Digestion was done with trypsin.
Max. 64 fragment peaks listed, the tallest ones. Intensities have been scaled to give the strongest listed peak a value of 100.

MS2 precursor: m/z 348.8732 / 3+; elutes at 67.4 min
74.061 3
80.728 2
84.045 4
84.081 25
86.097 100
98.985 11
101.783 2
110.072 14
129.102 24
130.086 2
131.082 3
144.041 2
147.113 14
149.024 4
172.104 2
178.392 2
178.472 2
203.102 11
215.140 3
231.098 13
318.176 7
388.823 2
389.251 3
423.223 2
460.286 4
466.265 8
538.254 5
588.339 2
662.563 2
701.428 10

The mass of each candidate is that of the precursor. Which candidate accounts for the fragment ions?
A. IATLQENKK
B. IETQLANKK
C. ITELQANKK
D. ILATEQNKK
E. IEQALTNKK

Chosen: C (ITELQANKK). Ion matches (b and y): 4 for A, 6 for B, 8 for C, 4 for D and 4 for E.

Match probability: 0.99
Peaks accounted for: 86.097 immonium L/I | 84.081 immonium K-NH3 | 129.102 y1-H2O | 147.113 y1 | 231.098 TE internal | 203.102 TE-CO internal | 701.428 y6 | 466.265 y8 2+ | 84.045 immonium E-H2O | 460.286 y4 | 389.251 y3 | 215.140 b2 | 74.061 y1 2+ | 130.086 y1-NH3 | 588.339 y5